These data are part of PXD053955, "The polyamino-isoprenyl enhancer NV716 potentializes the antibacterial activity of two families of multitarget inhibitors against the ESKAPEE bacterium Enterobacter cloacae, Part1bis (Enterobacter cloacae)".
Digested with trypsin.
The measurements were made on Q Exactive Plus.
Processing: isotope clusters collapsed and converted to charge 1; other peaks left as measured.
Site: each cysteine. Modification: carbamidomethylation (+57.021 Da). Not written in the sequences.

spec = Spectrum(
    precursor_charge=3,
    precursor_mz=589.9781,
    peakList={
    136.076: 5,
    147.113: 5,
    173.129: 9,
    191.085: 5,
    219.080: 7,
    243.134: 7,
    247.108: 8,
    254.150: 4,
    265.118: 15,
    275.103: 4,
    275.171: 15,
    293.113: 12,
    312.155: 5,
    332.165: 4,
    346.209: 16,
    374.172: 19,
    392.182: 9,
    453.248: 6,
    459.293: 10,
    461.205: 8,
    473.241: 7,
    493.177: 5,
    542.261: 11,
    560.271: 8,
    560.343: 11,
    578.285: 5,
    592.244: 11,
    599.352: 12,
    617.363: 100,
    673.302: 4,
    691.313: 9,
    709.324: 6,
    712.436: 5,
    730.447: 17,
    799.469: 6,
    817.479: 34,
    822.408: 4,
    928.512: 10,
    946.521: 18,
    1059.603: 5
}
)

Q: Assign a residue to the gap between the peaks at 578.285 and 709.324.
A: Observed difference: 131.039. Matching residue: methionine (M). Residue mass: 131.040.

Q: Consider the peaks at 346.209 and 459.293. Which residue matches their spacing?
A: Here the gap is 113.084, a match for leucine or isoleucine (L/I) with its residue mass of 113.084.

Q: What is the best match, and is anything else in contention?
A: EYVVSMLESLGTLAGAK
Confidence in the match: 99%

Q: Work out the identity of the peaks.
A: 147.11 is y_1, 275.17 is y_3, 346.21 is y_4, 459.29 is y_5, 560.34 is y_6, 617.36 is y_7, 730.45 is y_8, 817.48 is y_9, 946.52 is y_10, 1059.60 is y_11, 293.11 is b_2, 392.18 is b_3, 578.29 is b_5, 709.32 is b_6, 822.41 is b_7, 599.35 is y_7-H2O, 712.44 is y_8-H2O, 799.47 is y_9-H2O, 928.51 is y_10-H2O, 275.10 is b_2-H2O, 374.17 is b_3-H2O, 473.24 is b_4-H2O, 560.27 is b_5-H2O, 691.31 is b_6-H2O, 265.12 is a_2, 191.09 is int. SM-CO, 219.08 is int. SM, 243.13 is int. LE, 332.17 is int. SML, 461.21 is int. SMLE, 136.08 is Y immonium